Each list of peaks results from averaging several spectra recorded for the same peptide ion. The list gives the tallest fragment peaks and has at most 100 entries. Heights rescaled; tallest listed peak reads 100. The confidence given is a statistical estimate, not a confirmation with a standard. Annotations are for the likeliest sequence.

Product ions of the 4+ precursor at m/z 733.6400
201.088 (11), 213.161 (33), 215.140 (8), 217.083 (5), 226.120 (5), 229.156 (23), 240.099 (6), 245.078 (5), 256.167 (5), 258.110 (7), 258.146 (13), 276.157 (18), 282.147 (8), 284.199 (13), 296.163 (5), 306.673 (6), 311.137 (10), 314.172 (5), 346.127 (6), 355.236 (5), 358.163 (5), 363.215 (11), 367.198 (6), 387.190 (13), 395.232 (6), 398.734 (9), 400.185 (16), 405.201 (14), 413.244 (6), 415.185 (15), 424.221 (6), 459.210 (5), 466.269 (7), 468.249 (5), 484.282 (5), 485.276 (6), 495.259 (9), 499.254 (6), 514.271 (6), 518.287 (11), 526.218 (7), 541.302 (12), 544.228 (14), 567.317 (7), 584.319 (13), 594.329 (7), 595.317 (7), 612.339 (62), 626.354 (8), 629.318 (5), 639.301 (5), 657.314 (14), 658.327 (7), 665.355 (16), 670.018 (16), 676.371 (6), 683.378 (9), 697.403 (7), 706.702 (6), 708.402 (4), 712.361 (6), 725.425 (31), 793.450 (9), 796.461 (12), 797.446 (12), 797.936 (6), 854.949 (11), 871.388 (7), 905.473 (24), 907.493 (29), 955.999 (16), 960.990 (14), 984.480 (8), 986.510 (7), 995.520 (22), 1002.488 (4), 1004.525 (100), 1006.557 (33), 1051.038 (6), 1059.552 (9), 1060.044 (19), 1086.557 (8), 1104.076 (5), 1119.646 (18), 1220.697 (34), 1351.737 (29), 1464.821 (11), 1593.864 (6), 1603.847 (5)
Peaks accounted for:
276.157: y(2) +EK
405.201: y(3) +E
518.287: y(4) +I
665.355: y(5) +F
793.450: y(6) +K
907.493: y(7) +N
1006.557: y(8) +V
1119.646: y(9) +L
1220.697: y(10) +T
1351.737: y(11) +M
676.371: y(11)^2+
1464.821: y(12) +L
1593.864: y(13) +E
854.949: y(14)^2+ +D
905.473: y(15)^2+ +T
955.999: y(16)^2+ +T
1004.525: y(17)^2+ +P
670.018: y(17)^3+
1104.076: y(19)^2+ +AQ
213.161: b(2) +VL
284.199: b(3) +A
413.244: b(4) +E
541.302: b(5) +Q
612.339: b(6) +A
725.425: b(7) +L
796.461: b(8) +A
258.146: y(2)-H2O
387.190: y(3)-H2O
995.520: y(17)-H2O^2+
1059.552: y(18)-H2O^2+
1060.044: y(18)-NH3^2+
395.232: b(4)-H2O
594.329: b(6)-H2O
595.317: b(6)-NH3
708.402: b(7)-NH3
201.088: int(AE)
215.140: int(TL)
217.083: int(TD)
226.120: int(QP)
240.099: int(EQ-H2O)
245.078: int(DE)
256.167: int(ALA)
258.110: int(EQ)
296.163: int(LAE-H2O)
314.172: int(LAE)
346.127: int(TDE)
358.163: int(DEL)
400.185: int(AEQA)
415.185: int(PTTD)
459.210: int(TDEL)
544.228: int(PTTDE)
657.314: int(PTTDEL)
658.327: int(PTTDEL) iso1
Sequence: VLAEQALAQPTTDELMTLVNKFIEEK
Reliability: 0.99
PTMs: none | Formula: C130H215N31O43S | Cleavages seen: 23 of 25 | Organism: Escherichia coli

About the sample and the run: The material is from Escherichia coli. Fragmentation type: HCD.